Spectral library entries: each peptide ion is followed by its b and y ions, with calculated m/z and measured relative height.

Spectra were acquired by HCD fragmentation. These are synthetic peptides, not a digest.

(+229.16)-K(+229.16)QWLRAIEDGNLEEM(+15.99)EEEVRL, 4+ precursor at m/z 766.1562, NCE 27
288.2030; I=200 y2,
387.2714; I=133 y3,
516.3140; I=133 y4,
533.6522; I=333 b9^3,
590.6736; I=333 b11^3,
628.3683; I=533 b12^3,
645.3566; I=200 y5,
671.3825; I=999 b13^3,
714.3967; I=466 b14^3,
763.4085; I=266 b15^3,
774.3992; I=266 y6,
799.9746; I=133 b9^2,
806.4227; I=133 b16^3,
849.4369; I=67 b17^3,
885.5068; I=533 b11^2,
921.4346; I=133 y7,
942.0488; I=200 b12^2,
1006.5701; I=266 b13^2,
1050.4772; I=200 y8,
1071.0914; I=67 b14^2,
1179.5198; I=133 y9

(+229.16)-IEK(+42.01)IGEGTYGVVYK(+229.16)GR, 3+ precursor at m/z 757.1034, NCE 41
175.1190; I=200 y1,
232.1404; I=160 y2,
321.7048; I=110 b3^2,
343.2543; I=420 b1,
376.7345; I=30 y4^2,
406.7576; I=60 b5^2,
426.2687; I=70 y5^2,
472.2969; I=569 b2,
475.8029; I=40 y6^2,
504.3136; I=90 y7^2,
550.3135; I=40 b8^2,
585.8453; I=70 y8^2,
589.3983; I=80 y3,
636.3691; I=30 y9^2,
642.4024; I=999 b3,
664.8798; I=130 y10^2,
729.4011; I=30 y11^2,
752.4617; I=200 y4,
755.4865; I=430 b4,
757.9119; I=90 y12^2,
812.5079; I=230 b5,
814.4539; I=50 y13^2,
851.5300; I=240 y5,
899.5067; I=40 y14^2,
941.5505; I=170 b6,
950.5984; I=70 y6,
964.0280; I=40 y15^2,
998.5720; I=130 b7,
1007.6199; I=260 y7,
1099.6196; I=100 b8,
1170.6832; I=140 y8,
1271.7310; I=40 y9,
1319.7045; I=60 b10,
1328.7524; I=110 y10,
1457.7950; I=30 y11,
1514.8164; I=130 y12,
1627.9005; I=40 y13

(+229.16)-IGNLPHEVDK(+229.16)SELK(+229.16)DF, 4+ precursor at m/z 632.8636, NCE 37
166.0863; I=70 y1,
343.2543; I=70 b1,
400.2757; I=70 b2,
431.2608; I=380 b6^2,
495.7821; I=250 b7^2,
514.3187; I=909 b3,
521.3083; I=60 b10^3,
545.3163; I=70 b8^2,
550.3190; I=20 b11^3,
593.3331; I=50 b12^3,
602.3330; I=140 y11^3,
602.8298; I=90 b9^2,
627.4027; I=999 b4,
634.6840; I=170 y12^3,
638.3711; I=110 y3,
662.8975; I=330 y7^2,
720.4109; I=250 y8^2,
724.4555; I=40 b5,
751.4551; I=120 y4,
769.9451; I=440 y9^2,
788.4561; I=30 b15^3,
834.4664; I=569 y10^2,
880.4977; I=20 y5,
902.9959; I=250 y11^2,
951.5223; I=170 y12^2,
967.5298; I=50 y6,
990.5570; I=30 b7

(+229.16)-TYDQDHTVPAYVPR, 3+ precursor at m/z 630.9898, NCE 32
175.1190; I=100 y1,
272.1717; I=50 y2,
331.2179; I=10 b1,
351.7003; I=60 y6^2,
371.2401; I=10 y3,
494.2812; I=20 b2,
495.2299; I=270 b6^2,
520.2878; I=40 y9^2,
534.3035; I=30 y4,
545.7538; I=440 b7^2,
595.2880; I=110 b8^2,
605.3406; I=50 y5,
609.3082; I=160 b3,
641.8306; I=10 y11^2,
679.3329; I=10 b10^2,
702.3933; I=999 y6,
737.3668; I=30 b4,
760.8646; I=10 b11^2,
801.4617; I=150 y7,
810.3988; I=10 b12^2,
852.3937; I=230 b5,
902.5094; I=120 y8,
1039.5684; I=10 y9

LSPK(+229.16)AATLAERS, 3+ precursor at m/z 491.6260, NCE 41
106.0499; I=20 y1,
201.1234; I=150 b2,
262.1510; I=230 y2,
288.1610; I=10 y5^2,
391.1936; I=100 y3,
462.2307; I=609 y4,
575.3148; I=490 y5,
588.3509; I=220 y9^2,
636.8773; I=400 y10^2,
655.4340; I=20 b4,
676.3624; I=999 y6,
684.4141; I=40 b11^2,
747.3995; I=370 y7,
818.4366; I=280 y8

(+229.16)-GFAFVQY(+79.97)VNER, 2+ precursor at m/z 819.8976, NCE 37
175.1190; I=979 y1,
287.1917; I=519 b1,
304.1616; I=230 y2,
418.2045; I=230 y3,
434.2601; I=619 b2,
505.2972; I=759 b3,
517.2729; I=140 y4,
652.3656; I=999 b4,
751.4340; I=699 b5,
760.3026; I=110 y5,
879.4926; I=579 b6,
888.3611; I=110 y6,
987.4296; I=200 y7,
1122.5222; I=200 b7,
1134.4979; I=190 y8,
1205.5350; I=200 y9,
1221.5907; I=60 b8,
1335.6337; I=50 b9,
1352.6035; I=80 y10,
1464.6761; I=170 b10

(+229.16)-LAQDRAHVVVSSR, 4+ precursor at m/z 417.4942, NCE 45
175.1190; I=949 y1,
262.1510; I=130 y2,
343.2543; I=450 b1,
349.1830; I=559 y3,
407.2426; I=999 b5^2,
414.2914; I=340 b2,
442.7612; I=140 b6^2,
448.2514; I=739 y4,
511.2906; I=400 b7^2,
542.3500; I=180 b3,
547.3198; I=410 y5,
560.8249; I=10 b8^2,
646.3882; I=40 y6,
657.3769; I=460 b4,
813.4780; I=30 b5,
884.5151; I=90 b6,
1021.5740; I=20 b7

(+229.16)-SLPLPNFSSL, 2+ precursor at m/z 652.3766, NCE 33
132.1019; I=30 y1,
219.1339; I=110 y2,
306.1660; I=30 y3,
317.2022; I=20 b1,
430.2863; I=190 b2,
453.2344; I=10 y4,
527.3391; I=40 b3,
640.4232; I=999 b4,
664.3301; I=70 y6,
851.5188; I=270 b6,
998.5872; I=50 b7,
1085.6193; I=30 b8

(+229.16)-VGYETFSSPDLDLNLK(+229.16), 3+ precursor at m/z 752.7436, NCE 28
302.2050; I=20 y3^2,
329.2386; I=20 b1,
358.7470; I=40 y4^2,
376.2757; I=989 y1,
386.2601; I=30 b2,
472.8026; I=40 y6^2,
489.3598; I=589 y2,
549.3234; I=50 b3,
578.8424; I=609 y8^2,
603.4027; I=999 y3,
622.3584; I=120 y9^2,
678.3660; I=250 b4,
716.4868; I=410 y4,
779.4137; I=390 b5,
831.5137; I=440 y5,
926.4821; I=420 b6,
944.5978; I=70 y6,
1013.5141; I=370 b7,
1059.6248; I=70 y7,
1100.5461; I=869 b8,
1156.6775; I=330 y8,
1243.7096; I=60 y9,
1312.6259; I=170 b10,
1540.7368; I=90 b12